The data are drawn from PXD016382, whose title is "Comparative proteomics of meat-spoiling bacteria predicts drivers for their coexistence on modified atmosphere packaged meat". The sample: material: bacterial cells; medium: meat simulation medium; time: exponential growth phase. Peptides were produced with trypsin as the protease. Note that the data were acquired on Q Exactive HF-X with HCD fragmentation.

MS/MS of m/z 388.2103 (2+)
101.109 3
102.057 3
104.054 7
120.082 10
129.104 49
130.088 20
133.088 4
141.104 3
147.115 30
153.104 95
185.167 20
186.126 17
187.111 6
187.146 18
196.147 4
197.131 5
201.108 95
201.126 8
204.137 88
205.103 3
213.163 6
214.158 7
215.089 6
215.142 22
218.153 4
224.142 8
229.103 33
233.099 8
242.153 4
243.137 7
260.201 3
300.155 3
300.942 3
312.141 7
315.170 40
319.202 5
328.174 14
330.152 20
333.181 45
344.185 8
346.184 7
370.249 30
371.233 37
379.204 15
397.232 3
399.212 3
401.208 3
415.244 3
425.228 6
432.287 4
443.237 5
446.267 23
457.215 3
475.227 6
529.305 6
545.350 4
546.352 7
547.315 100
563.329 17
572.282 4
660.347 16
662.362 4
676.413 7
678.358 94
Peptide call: PMTLEGK - 0.99
PTMs: none
Formula: C33H58N8O11S
Monoisotopic mass: 774.3946 Da
Error: +14.8 ppm
Intensity explained: 73%
Bonds covered: 6 of 6
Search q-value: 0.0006
Precursor neutral mass: 774.406 Da
Cleavage: one end was not made by the enzyme
Order not fixed by the main ion series: none
Labelled peaks: 147.12 is y1, 204.14 is y2, 333.18 is y3, 446.27 is y4, 547.32 is y5, 678.36 is y6, 229.10 is b2, 330.15 is b3, 443.24 is b4, 572.28 is b5, 129.10 is y1-H2O, 130.09 is y1-NH3, 186.13 is y2-H2O, 187.11 is y2-NH3, 315.17 is y3-H2O, 529.31 is y5-H2O, 660.35 is y6-H2O, 312.14 is b3-H2O, 425.23 is b4-H2O, 201.11 is a2, 415.24 is a4, 379.20 is parent-H2O++, 187.15 is internal TL-CO, 197.13 is internal TL-H2O, 205.10 is internal MT-CO, 215.09 is internal MT-H2O, 215.14 is internal TL, 233.10 is internal MT, 243.14 is internal LE, 328.17 is internal MTL-H2O, 344.19 is internal TLE, 346.18 is internal MTL, 401.21 is internal TLEG, 475.23 is internal MTLE, 101.11 is immonium K, 102.06 is immonium E, 104.05 is immonium M